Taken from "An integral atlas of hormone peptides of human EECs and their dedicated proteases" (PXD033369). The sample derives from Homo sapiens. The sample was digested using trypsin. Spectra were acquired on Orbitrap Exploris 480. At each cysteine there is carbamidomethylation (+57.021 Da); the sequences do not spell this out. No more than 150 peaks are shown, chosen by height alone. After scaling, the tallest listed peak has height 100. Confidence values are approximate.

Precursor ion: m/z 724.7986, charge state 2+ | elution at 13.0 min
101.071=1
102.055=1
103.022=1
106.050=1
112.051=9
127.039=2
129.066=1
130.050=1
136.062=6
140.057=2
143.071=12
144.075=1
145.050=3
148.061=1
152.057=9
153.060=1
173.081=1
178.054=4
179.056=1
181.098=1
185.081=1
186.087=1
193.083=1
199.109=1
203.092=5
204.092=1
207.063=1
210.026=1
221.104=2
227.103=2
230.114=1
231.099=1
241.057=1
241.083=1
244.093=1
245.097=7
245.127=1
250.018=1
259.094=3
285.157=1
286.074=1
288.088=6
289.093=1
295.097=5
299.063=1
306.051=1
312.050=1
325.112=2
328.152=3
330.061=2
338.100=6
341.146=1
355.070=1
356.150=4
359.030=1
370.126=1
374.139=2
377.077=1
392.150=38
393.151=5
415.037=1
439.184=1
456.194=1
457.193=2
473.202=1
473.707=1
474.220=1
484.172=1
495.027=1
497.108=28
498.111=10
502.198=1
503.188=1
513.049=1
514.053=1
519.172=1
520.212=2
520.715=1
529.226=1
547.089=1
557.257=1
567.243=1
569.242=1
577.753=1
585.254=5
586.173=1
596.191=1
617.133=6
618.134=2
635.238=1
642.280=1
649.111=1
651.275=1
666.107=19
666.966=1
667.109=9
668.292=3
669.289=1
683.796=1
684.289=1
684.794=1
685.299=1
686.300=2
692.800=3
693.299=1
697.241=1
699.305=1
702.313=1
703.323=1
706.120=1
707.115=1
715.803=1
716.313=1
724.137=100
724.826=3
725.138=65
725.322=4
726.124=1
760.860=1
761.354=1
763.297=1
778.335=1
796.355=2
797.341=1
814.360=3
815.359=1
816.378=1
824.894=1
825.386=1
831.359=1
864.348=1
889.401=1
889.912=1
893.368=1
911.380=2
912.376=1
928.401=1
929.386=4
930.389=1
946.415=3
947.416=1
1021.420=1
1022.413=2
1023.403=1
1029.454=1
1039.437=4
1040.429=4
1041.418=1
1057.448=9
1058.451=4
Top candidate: PEETQTQDQPM[+15.9949]E (firm, 99%)
Modifications: oxidation on M11
Calculated monoisotopic mass: 1447.5773 Da
Error: +3.7 ppm
Matched intensity: 24%
Bonds covered: 10 of 11
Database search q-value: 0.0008
Order taken from the database: P1-E2
Assigned peaks: {"101.07": "immonium Q", "102.06": "immonium E", "130.05": "y1-H2O", "148.06": "y1", "199.11": "a2", "227.10": "b2", "231.10": "y2-CH4SO", "295.10": "y2", "328.15": "a3", "341.15": "int DQP", "356.15": "b3", "374.14": "y3-H2O", "392.15": "y3", "393.15": "y3 iso1", "439.18": "b4-H2O", "457.19": "b4", "473.20": "int QTQD", "502.20": "y4-H2O", "503.19": "y4-NH3", "520.21": "y4", "557.26": "a5", "567.24": "b5-H2O", "585.25": "b5", "635.24": "y5", "668.29": "b6-H2O", "686.30": "b6", "692.80": "precursor-CH4SO^2", "693.30": "precursor-CH4SO^2 iso1", "715.80": "precursor-H2O^2", "763.30": "y6", "796.36": "b7-H2O", "797.34": "b7-NH3", "814.36": "b7", "815.36": "b7 iso1", "864.35": "y7", "911.38": "b8-H2O", "912.38": "b8-H2O iso1", "928.40": "y8-CH4SO", "929.39": "b8", "930.39": "b8 iso1", "1029.45": "a9", "1039.44": "b9-H2O", "1057.45": "b9", "1058.45": "b9 iso1"}